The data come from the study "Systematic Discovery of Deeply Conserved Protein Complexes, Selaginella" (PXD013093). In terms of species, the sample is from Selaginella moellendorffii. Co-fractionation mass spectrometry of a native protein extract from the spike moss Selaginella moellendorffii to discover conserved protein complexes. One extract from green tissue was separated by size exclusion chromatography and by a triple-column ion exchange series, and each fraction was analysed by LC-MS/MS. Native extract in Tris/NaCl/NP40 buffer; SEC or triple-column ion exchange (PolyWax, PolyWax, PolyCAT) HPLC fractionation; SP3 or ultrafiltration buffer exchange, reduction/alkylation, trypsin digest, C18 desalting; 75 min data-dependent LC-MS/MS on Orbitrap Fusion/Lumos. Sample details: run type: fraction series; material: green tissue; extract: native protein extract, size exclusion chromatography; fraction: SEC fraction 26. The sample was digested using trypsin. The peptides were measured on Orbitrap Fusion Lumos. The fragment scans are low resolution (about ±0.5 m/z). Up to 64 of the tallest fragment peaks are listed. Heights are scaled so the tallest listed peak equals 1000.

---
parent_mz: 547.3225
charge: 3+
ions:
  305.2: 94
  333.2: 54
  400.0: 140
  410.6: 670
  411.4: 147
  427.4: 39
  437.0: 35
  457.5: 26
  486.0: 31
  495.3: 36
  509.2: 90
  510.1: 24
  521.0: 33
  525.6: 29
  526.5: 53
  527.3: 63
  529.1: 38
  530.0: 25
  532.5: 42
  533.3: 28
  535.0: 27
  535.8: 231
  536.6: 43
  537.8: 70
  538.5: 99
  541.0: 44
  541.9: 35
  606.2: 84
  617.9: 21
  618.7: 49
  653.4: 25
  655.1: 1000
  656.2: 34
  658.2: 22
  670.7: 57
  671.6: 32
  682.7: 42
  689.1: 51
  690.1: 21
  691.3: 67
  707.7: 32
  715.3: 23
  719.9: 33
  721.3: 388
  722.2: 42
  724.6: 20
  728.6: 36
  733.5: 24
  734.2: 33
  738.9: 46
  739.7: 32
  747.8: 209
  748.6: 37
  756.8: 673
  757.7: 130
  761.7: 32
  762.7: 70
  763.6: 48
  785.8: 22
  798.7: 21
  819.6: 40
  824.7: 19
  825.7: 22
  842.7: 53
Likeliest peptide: KATELGLEVRPWIK
Match confidence: 0.95
Modified residues: none
Formula: C76H126N20O20
Error: -0.0 ppm
Explained intensity: 26%
Backbone bonds with an ion: 4 of 13
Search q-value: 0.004
Precursor neutral mass: 1638.946 Da
Stretches of unproven order: T3-E4, L5-E8, V9-K14
Annotated peaks:
- 400.0: y(6)++
- 606.2: y(10)++
- 721.3: y(12)++
- 747.8: b(13)++ or y(13)-H2O++
- 756.8: y(13)++